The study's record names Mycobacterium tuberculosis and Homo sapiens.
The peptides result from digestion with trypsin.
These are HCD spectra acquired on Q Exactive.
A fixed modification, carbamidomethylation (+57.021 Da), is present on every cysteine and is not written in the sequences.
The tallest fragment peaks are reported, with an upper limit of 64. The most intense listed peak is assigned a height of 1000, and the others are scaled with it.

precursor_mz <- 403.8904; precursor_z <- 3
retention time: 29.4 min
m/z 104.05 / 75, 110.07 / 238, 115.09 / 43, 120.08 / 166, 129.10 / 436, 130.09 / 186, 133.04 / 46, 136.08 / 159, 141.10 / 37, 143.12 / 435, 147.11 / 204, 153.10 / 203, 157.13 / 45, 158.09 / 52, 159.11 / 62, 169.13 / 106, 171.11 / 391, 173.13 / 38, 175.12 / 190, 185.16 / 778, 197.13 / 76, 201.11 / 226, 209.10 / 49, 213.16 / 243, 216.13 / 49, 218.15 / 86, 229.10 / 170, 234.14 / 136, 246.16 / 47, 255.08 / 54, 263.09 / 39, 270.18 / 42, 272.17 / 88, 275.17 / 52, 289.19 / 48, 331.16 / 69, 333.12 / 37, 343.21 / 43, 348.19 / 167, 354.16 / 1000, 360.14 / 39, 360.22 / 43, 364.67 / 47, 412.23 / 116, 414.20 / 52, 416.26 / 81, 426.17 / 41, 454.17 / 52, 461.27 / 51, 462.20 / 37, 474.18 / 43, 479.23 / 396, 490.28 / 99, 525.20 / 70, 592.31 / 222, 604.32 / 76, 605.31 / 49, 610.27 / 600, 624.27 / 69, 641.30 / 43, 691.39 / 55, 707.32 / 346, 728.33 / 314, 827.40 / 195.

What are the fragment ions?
[(110.07, "H immonium"), (129.10, "y1-H2O"), (130.09, "y1-NH3"), (143.12, "a2"), (147.11, "y1"), (153.10, "b2-H2O"), (171.11, "b2"), (270.18, "b3"), (275.17, "y3"), (364.67, "y7(2+)"), (412.23, "y4"), (414.20, "y8(2+)"), (454.17, "SNDH internal"), (624.27, "y6-NH3"), (641.30, "y6"), (728.33, "y7"), (827.40, "y8")]

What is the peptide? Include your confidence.
1. VAVIVSNDHAGK (0.99)